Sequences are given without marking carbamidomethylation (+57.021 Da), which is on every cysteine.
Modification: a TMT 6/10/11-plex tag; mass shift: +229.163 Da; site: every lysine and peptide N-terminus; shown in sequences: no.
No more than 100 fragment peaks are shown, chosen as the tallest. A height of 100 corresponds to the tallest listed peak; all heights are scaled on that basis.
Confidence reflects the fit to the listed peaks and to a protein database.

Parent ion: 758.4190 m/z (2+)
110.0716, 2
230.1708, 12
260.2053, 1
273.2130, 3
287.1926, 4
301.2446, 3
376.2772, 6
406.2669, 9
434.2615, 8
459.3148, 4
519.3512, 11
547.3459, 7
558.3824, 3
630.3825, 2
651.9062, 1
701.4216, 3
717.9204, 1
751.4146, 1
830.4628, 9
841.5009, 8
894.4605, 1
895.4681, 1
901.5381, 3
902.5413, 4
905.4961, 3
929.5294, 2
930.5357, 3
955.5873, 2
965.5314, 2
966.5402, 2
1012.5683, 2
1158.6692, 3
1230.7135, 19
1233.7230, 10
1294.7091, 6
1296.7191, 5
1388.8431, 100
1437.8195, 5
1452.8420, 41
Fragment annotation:
mz,ion
230.1708,cleaved tag
519.3512,a3
830.4628,b6-CH4SO
406.2669,a2
434.2615,b2
547.3459,b3
376.2772,y1
459.3148,y2-CH4SO
287.1926,b1
558.3824,y3-CH4SO
905.4961,y6-CH4SO
701.4216,b5-CH4SO
630.3825,b4-CH4SO
929.5294,b7-CH4SO
894.4605,b6
Likeliest peptide: GFIM(+15.99)AEVM(+15.99)K - fairly confident
Theoretical neutral mass: 1514.8243 Da
Precursor error: -0.5 ppm
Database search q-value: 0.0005

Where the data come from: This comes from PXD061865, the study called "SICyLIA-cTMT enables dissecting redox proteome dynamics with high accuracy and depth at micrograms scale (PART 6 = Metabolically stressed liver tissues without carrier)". The sample analysed here came from Mus musculus. Sample conditions: strain: C57BL/6J background; material: liver; tmt channels: wild type and ob/ob mouse livers. The protease here was trypsin. Data were collected on Orbitrap Fusion Lumos. Processing: isotope clusters collapsed and converted to charge 1; other peaks left as measured.